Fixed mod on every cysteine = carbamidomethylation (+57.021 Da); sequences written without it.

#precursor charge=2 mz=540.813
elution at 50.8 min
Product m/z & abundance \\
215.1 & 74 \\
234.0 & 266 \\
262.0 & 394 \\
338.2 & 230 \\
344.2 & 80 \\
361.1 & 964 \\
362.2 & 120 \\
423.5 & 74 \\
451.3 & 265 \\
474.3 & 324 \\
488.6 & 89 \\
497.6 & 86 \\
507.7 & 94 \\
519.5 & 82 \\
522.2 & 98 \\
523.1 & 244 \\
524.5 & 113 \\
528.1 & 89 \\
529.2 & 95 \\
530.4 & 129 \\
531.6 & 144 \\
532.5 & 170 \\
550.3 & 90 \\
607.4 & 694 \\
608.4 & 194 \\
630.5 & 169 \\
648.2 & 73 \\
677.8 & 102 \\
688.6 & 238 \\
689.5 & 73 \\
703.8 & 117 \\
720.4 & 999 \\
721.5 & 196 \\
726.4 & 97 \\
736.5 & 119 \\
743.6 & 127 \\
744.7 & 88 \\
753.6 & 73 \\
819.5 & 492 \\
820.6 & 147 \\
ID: NFVLGVLYR (secure, 99%)
Modified residues: none; Molecular formula: C52H81N13O12; Calculated mass: 1079.6128 Da; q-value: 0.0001; From protein: Uncharacterized protein (Tb06.3A7.1270, Q585A3); Observed mass: 1079.611 Da; Stretches of unproven order: N1-F2, Y8-R9
Peaks accounted for: 338.2 is y(2) +YR | 451.3 is y(3) +L | 550.3 is y(4) +V | 607.4 is y(5) +G | 720.4 is y(6) +L | 819.5 is y(7) +V | 262.0 is b(2) +NF | 361.1 is b(3) +V | 474.3 is b(4) +L | 630.5 is b(6) +GV | 743.6 is b(7) +L | 344.2 is b(3)-NH3 | 726.4 is b(7)-NH3 | 234.0 is a(2) | 362.2 is b(3) iso1 | 608.4 is y(5) iso1 | 721.5 is y(6) iso1 | 820.6 is y(7) iso1

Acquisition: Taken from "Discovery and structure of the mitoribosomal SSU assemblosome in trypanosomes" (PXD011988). Source organism: Trypanosoma brucei brucei TREU927. Sample details: strain: TREU927; material: affinity-purified mitoribosomal small subunit assembly intermediate. The protease here was trypsin. Spectra were acquired on LTQ Orbitrap Elite. Fragment tolerance: 0.5 m/z.